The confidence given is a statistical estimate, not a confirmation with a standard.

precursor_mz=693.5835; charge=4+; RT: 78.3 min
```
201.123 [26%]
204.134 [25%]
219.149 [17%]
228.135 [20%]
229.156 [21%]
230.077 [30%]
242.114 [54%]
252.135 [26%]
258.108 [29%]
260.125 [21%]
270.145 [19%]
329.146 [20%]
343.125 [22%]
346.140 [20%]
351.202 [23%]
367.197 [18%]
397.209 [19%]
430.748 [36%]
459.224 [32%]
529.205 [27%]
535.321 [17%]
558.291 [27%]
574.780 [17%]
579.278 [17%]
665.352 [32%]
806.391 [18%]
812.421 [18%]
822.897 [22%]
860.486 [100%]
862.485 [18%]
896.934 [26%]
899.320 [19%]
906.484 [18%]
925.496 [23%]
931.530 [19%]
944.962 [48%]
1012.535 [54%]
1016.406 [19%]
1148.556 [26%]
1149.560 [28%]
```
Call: [+42.0106]-ADNWGSENVVADAAPATEAPEVALFGK (prob. 0.90)
Elemental formula: C122H183N31O43
Theoretical neutral mass: 2770.3086 Da
Mass error: -1.3 ppm
Neutral mass: 2770.305 Da
Annotated peaks:
ion	m/z
y(2)	204.134
y(3)	351.202
y(5)	535.321
y(8)	860.486
y(8)++	430.748
y(9)	931.530
y(13)++	665.352
b(3)	343.125
b(4)	529.205
b(8)-NH3	899.320
PAT-H2O internal	252.135
ADA internal	258.108
PAT internal	270.145
ADAA internal	329.146
APEV internal	397.209

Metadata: Protease: trypsin. Fragmentation was carried out by HCD.